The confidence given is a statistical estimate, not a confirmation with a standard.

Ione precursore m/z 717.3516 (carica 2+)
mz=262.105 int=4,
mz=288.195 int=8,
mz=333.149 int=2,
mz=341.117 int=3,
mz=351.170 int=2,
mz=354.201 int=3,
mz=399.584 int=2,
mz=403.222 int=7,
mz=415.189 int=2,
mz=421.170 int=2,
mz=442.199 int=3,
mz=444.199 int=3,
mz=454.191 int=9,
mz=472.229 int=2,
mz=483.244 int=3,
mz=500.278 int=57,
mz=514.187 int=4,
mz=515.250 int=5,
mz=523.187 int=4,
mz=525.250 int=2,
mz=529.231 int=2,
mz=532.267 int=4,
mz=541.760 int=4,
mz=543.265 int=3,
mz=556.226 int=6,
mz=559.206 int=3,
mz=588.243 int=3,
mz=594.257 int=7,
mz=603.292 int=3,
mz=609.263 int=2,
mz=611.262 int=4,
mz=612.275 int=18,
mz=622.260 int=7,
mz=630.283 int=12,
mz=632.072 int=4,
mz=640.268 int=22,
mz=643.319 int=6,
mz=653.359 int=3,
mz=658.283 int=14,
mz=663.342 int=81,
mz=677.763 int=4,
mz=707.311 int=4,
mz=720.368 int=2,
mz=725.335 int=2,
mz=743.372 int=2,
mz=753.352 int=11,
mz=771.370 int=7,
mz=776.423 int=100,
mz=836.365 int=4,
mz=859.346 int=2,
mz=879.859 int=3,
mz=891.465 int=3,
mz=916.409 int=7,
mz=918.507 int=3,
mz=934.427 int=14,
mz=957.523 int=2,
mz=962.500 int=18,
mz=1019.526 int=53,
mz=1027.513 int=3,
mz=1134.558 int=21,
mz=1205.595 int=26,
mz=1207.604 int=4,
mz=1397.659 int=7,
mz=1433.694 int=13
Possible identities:
* EVADGWLYPDIR (prob. 99%)
Modified residues: none; Chemical formula: C66H96N16O20; Error: -7.0 ppm; Share of listed intensity explained: 73%; Bonds covered: 8 of 11; Source protein: Malic enzyme (PDIGIT_LOCUS8353, A0A9W4UGG4); Measured neutral mass: 1432.689 Da; Order not shown by the fragments: E1-V2, D10-R12
Assigned peaks:
- y3, 403.222
- b4, 415.189
- b5-H2O, 454.191
- y4, 500.278
- y10++, 603.292
- a6, 630.283
- b6-H2O, 640.268
- b6, 658.283
- y5, 663.342
- a7, 743.372
- b7-H2O, 753.352
- b7, 771.370
- y6, 776.423
- b8-H2O, 916.409
- b8, 934.427
- y7, 962.500
- y8, 1019.526
- y9, 1134.558
- y10, 1205.595
- precursor, 1433.694

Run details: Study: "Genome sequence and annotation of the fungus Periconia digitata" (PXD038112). The sample was prepared from Periconia digitata. Conditions of this sample: strain: Y3 (CNCM I-4278); material: mycelium. Enzymatic digestion was performed using trypsin. Acquisition instrument: timsTOF Pro.